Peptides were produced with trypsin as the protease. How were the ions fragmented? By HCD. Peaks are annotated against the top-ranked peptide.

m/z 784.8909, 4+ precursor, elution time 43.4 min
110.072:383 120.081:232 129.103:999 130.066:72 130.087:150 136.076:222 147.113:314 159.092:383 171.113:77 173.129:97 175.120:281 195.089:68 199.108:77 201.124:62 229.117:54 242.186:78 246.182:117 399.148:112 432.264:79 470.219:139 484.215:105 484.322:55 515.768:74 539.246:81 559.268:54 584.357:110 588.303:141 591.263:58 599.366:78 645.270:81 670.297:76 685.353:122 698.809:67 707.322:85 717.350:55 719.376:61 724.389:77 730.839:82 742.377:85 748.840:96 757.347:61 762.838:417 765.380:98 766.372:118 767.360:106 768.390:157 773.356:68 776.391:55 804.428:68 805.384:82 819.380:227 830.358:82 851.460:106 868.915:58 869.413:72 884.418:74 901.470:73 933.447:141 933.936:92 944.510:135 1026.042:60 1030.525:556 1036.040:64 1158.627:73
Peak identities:
147.113 → y1+
246.182 → y2+
432.264 → y3+
804.428 → y7+
1030.525 → y9+
515.768 → y9++
1158.627 → y10+
1036.040 → y19++
399.148 → b4+
830.358 → b8+
484.215 → b9++
591.263 → b11++
670.297 → b13++
698.809 → b14++
762.838 → b15++
819.380 → b16++
868.915 → b17++
933.447 → b18++
129.103 → y1-H2O+
130.087 → y1-NH3+
173.129 → int(SL-CO)
195.089 → int(GH)
201.124 → int(SL)
229.117 → int(VE)
242.186 → int(LK)
110.072 → immonium H
120.081 → immonium F
159.092 → immonium W
869.413 → b17++ isotope
Potential peptides:
  M(ox)GGHFVQGHVDGTGQIVELKPEGDSLWVK (prob. 0.99)
Modifications: oxidation on M1; Molecular formula: C139H214N38O43S; Theoretical neutral mass: 3135.5448 Da; Precursor mass error: -3.3 ppm; Bond coverage: 17 of 28; Measured neutral mass: 3135.534 Da; Residues the ladder does not order: M1-H4, F5-G8, G12-T13, P21-E22, G23-L26